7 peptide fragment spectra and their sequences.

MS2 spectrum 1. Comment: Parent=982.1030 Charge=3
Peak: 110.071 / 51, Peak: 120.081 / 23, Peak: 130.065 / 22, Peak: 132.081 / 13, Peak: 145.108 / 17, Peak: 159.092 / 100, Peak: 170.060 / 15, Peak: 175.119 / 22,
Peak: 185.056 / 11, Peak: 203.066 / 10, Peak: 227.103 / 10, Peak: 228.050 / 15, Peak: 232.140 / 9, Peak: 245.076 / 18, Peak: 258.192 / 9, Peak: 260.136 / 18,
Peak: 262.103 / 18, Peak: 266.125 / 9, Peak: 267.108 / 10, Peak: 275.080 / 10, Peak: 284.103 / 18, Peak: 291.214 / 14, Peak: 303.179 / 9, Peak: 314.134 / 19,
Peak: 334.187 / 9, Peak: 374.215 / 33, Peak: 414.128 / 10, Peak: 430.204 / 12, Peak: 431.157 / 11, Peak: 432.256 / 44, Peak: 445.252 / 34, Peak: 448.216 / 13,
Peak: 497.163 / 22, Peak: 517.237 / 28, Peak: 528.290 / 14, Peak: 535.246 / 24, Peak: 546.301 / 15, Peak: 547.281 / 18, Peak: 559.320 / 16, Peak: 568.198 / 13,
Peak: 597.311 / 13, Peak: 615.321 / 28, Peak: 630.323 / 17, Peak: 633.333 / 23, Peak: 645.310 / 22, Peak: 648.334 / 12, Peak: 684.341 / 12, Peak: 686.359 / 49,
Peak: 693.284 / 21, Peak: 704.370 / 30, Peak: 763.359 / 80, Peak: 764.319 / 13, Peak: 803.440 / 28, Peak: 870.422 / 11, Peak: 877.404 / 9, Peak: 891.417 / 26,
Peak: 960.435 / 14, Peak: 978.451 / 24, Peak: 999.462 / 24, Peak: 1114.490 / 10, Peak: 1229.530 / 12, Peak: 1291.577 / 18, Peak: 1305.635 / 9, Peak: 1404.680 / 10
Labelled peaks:
ion	m/z
y2 +NE	262.103
b1 +(itraq4)-D	260.136
b3 +ST	448.216
b4 +S	535.246
b5 +L	648.334
b6 +D	763.359
b7 +Q	891.417
b8 +S	978.451
b11 +PTD	1291.577
y2-NH3	245.076
y3-NH3	431.157
b3-H2O	430.204
b4-H2O	517.237
b5-H2O	630.323
b8-H2O	960.435
a1	232.140
int. PTD	314.134
int. PVH	334.187
int. HEDD	497.163
int. PVHEDD	693.284
imm. H	110.071
imm. W	159.092
intact tag	145.108
Top hit: (itraq4)-DSTSLDQSPTDIPVHEDDALSEWNE [90%]
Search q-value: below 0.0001

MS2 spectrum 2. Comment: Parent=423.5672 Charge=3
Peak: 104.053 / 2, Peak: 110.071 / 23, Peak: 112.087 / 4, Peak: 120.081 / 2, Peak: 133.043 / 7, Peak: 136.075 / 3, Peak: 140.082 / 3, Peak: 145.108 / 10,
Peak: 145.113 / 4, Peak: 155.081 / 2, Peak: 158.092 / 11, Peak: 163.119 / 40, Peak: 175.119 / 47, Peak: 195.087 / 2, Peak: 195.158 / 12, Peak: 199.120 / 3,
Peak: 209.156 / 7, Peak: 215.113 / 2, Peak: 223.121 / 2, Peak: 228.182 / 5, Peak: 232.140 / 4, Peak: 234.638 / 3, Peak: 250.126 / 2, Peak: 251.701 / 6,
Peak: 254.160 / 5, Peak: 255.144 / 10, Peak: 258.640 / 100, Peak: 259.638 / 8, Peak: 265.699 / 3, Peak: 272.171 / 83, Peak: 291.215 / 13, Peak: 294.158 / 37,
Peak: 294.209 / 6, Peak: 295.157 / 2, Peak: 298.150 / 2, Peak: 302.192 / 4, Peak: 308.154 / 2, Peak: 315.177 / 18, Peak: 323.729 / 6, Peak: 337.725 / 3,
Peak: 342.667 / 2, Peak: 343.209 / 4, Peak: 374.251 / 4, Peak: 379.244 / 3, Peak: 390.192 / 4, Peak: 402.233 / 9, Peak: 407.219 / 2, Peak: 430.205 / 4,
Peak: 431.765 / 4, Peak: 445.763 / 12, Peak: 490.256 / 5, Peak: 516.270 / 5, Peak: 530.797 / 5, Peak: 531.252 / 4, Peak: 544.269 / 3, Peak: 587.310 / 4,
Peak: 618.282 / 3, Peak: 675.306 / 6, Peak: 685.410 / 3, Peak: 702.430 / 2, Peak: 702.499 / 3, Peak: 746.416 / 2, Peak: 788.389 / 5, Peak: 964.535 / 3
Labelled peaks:
ion	m/z
y1 +R	175.119
y2 +G	232.140
b1++ +(itraq4)-K(itraq4)	209.156
b2++ +L	265.699
b3++ +G	294.209
b4++ +S	337.725
b6++ +TD	445.763
y1-NH3	158.092
y2-NH3	215.113
y3-CH4SO	315.177
y4-CH4SO	430.205
y5-CH4SO	531.252
y6-CH4SO	618.282
y7-CH4SO	675.306
y8-CH4SO	788.389
b5-H2O++	379.244
precursor-CH4SO+++	402.233
imm. M	104.053
imm. R-NH3	112.087
intact tag	145.108
Top hit: (itraq4)-K(itraq4)LGSTDM(ox)GR [99%]
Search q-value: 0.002

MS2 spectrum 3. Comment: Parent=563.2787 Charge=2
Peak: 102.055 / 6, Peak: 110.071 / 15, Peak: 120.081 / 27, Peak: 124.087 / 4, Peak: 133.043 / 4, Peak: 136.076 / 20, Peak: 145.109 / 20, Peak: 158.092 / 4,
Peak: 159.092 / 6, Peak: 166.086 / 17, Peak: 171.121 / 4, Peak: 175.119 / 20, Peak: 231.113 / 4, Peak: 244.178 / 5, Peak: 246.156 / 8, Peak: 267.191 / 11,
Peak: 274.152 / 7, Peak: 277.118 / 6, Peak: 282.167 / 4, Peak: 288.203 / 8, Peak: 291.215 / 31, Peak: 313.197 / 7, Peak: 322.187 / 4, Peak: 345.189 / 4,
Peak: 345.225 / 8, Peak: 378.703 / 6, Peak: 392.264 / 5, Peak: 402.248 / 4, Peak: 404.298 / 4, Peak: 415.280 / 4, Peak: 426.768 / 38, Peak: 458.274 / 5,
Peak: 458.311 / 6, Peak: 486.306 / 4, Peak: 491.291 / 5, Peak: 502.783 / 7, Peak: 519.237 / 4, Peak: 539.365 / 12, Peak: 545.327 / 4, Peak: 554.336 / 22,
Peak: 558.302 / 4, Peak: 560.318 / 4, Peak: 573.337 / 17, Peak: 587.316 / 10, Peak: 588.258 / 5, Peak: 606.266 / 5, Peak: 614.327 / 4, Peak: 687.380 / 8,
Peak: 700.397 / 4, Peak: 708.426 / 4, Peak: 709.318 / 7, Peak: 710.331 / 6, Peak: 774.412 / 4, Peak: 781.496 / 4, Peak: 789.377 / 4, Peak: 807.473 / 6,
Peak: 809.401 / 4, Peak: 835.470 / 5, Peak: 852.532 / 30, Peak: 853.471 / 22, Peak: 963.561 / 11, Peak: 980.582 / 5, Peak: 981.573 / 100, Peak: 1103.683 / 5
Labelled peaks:
ion	m/z
y1 +F	166.086
b1 +(itraq4)-V	244.178
b2 +T	345.225
b3 +L	458.311
b4 +D	573.337
b5 +N	687.380
b6 +S	774.412
y2-H2O	277.118
imm. E	102.055
imm. F	120.081
intact tag	145.109
Top hit: (itraq4)-VTLDNSGEF [90%]
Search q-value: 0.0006

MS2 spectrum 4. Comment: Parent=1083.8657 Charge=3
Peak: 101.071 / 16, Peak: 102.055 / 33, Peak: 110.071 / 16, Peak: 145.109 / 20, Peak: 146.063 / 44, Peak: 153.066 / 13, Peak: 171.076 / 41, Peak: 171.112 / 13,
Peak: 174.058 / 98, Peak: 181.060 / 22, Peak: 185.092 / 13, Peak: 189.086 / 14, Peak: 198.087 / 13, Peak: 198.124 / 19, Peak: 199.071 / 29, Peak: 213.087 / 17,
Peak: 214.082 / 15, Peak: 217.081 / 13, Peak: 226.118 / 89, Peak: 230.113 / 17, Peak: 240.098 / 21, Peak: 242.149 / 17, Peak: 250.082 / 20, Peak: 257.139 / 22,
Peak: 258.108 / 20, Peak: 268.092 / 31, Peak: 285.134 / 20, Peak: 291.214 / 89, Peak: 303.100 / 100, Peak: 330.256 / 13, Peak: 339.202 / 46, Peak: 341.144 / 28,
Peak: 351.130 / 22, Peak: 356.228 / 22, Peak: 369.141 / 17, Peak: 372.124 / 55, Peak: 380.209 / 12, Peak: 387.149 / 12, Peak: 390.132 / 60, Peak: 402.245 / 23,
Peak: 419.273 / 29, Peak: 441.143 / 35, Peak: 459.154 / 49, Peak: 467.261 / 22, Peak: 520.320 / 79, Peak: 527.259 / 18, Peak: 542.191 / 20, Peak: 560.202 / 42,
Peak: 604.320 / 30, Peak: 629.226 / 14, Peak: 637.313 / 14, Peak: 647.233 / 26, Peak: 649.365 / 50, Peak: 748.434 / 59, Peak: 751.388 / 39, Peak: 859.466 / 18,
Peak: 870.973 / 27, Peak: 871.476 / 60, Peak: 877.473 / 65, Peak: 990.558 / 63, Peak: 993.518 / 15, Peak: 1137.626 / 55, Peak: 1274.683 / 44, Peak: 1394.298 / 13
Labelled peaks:
ion	m/z
y1 +K(itraq4)	291.214
y2 +Q	419.273
y3 +T	520.320
y4 +E	649.365
y5 +V	748.434
y6 +E	877.473
y7 +I	990.558
y8 +F	1137.626
y9 +H	1274.683
y13++	870.973
b1 +(ac)-M	174.058
b2 +E	303.100
b3 +S	390.132
y2-NH3	402.245
y6-H2O	859.466
b3-H2O	372.124
b4-H2O	459.154
b5-H2O	560.202
b6-H2O	647.233
a1	146.063
int. ST-H2O	171.076
int. LG	171.112
int. DP-CO	185.092
int. ST	189.086
int. PQ-CO	198.124
int. ES-H2O	199.071
int. DP	213.087
int. ES	217.081
int. PQ	226.118
int. TQ	230.113
int. QL	242.149
int. HF-CO	257.139
int. HF	285.134
int. PQL	339.202
int. DPQ	341.144
int. PQLQ	467.261
int. HFIE	527.259
int. PQLQH	604.320
int. PQLQHF	751.388
imm. Q	101.071
imm. E	102.055
imm. H	110.071
intact tag	145.109
Top hit: (ac)-MESSTSSSGSALGAVDPQLQHFIEVETQK(itraq4) [90%]
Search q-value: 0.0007

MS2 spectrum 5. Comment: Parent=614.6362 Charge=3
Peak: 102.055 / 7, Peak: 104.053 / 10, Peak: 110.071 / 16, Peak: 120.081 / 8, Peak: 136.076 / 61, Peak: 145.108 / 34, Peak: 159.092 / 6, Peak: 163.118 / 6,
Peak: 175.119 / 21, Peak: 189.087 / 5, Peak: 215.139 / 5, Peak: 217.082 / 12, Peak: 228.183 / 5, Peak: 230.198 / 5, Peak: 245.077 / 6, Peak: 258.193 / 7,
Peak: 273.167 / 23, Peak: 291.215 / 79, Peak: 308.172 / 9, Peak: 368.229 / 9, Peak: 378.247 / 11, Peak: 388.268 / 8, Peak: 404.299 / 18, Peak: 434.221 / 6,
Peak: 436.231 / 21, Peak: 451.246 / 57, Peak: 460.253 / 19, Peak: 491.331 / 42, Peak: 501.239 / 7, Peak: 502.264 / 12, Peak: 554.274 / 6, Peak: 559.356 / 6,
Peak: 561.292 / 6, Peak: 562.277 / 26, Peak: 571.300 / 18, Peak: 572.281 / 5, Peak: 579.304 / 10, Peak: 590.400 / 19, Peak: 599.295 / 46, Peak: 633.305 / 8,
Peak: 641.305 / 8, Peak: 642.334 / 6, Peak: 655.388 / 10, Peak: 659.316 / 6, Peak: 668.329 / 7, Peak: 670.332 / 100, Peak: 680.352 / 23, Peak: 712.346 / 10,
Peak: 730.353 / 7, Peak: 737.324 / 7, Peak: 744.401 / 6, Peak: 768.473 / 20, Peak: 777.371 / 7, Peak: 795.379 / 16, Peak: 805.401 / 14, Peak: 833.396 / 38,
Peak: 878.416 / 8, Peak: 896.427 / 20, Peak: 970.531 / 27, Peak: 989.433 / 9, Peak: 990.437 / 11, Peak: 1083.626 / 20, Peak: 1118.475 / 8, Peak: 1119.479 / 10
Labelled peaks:
ion	m/z
y1 +K(itraq4)	291.215
y2 +C(cam)	451.246
y3 +Q	579.304
y4 +T	680.352
y5 +D	795.379
y6 +T	896.427
b1 +(itraq4)-Q	273.167
b2 +Y	436.231
b3 +Y	599.295
b4 +A	670.332
b5 +Y	833.396
y2-NH3	434.221
y3-H2O	561.292
y3-NH3	562.277
y5-H2O	777.371
y6-H2O	878.416
a3	571.300
a4	642.334
a5	805.401
int. TD-CO	189.087
int. LT	215.139
int. TD	217.082
imm. Y	136.076
intact tag	145.108
Top hit: (itraq4)-QYYAYLTDTQC(cam)K(itraq4) [99%]
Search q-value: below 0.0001

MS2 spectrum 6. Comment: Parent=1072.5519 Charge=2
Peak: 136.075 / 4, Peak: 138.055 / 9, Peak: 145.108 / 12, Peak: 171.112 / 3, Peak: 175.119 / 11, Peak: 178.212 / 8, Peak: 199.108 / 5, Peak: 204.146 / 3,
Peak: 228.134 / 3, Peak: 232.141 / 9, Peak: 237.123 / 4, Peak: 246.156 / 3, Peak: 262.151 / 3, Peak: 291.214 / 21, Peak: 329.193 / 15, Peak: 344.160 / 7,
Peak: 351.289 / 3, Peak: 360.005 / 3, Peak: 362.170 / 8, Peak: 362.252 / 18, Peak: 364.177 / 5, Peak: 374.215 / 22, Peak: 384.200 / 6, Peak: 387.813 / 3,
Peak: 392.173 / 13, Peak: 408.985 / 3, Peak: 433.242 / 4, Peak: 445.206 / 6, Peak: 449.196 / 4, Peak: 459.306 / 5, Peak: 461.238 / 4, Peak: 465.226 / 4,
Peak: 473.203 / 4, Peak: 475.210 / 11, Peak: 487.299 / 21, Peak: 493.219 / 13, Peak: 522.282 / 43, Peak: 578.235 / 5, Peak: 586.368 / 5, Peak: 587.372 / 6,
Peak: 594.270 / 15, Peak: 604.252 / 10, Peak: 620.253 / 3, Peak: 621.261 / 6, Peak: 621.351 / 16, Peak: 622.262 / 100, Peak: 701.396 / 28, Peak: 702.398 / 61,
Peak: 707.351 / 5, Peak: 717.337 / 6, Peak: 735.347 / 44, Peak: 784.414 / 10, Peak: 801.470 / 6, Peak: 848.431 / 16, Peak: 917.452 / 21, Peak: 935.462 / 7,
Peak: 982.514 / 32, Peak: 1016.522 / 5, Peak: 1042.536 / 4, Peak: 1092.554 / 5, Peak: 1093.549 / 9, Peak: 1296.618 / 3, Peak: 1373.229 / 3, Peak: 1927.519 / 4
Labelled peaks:
ion	m/z
y1 +K(itraq4)	291.214
y2 +A	362.252
y3 +C(cam)	522.282
y4 +V	621.351
y5 +Y	784.414
y7 +PT	982.514
b1 +(itraq4)-S	232.141
b2 +C(cam)	392.173
b3 +T	493.219
b4 +E	622.262
b5 +I	735.347
b6 +L	848.431
b7 +S	935.462
y8-H2O	1092.554
y8-NH3	1093.549
b3-H2O	475.210
b4-H2O	604.252
b5-H2O	717.337
b7-H2O	917.452
b8-H2O	1016.522
a1	204.146
a2	364.177
a3	465.226
a4	594.270
a5	707.351
int. PT-CO	171.112
int. PT	199.108
int. VQ	228.134
int. PTY-H2O	344.160
int. PTY	362.170
int. PTYV	461.238
imm. Y	136.075
intact tag	145.108
Top hit: (itraq4)-SC(cam)TEILSVQPTYVC(cam)AK(itraq4) [99%]
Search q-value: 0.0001

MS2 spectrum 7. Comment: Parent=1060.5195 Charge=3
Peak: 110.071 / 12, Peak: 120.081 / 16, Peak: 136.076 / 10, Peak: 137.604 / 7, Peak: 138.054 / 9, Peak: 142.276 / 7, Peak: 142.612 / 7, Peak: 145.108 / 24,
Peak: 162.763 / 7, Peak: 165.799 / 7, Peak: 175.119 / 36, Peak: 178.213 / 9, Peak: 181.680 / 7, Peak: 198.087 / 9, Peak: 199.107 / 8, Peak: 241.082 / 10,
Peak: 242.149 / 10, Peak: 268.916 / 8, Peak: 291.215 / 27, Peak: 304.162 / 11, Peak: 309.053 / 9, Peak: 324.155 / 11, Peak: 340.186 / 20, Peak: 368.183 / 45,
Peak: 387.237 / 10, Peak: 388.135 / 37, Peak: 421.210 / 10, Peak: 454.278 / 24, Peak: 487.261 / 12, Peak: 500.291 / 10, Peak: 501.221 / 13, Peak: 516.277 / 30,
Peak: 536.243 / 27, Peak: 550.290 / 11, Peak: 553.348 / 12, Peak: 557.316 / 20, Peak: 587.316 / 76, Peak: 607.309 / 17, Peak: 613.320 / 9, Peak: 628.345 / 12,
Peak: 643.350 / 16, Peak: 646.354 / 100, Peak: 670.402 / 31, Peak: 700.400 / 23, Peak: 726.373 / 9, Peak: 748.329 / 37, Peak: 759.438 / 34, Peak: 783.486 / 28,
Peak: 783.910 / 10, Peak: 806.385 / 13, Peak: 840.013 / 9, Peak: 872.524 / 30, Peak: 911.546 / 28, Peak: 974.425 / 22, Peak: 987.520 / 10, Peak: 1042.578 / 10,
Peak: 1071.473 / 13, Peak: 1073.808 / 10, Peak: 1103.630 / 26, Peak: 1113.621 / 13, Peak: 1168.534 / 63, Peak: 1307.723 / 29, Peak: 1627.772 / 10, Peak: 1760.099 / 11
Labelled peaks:
ion	m/z
y1 +R	175.119
y2 +E	304.162
y6	748.329
y8 +PE	974.425
y9 +P	1071.473
y9++	536.243
y10 +P	1168.534
b3 +(itraq4)-NLQ	500.291
b4 +G	557.316
b5 +L	670.402
b6 +L	783.486
b7 +Q	911.546
b8 +M	1042.578
b9 +A	1113.621
int. PPE	324.155
int. PPPE	421.210
intact tag	145.108
Top hit: (itraq4)-NLQGLLQMAITAGSQEPDPPPEPMSEER [90%]
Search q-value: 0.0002

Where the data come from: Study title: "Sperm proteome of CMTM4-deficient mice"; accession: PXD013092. Source organism: Mus musculus. Experimental condition: material: sperm; itraq mix: Cmtm4 knockout and wild type. enzyme=trypsin. Mass spectrometer used: Q Exactive.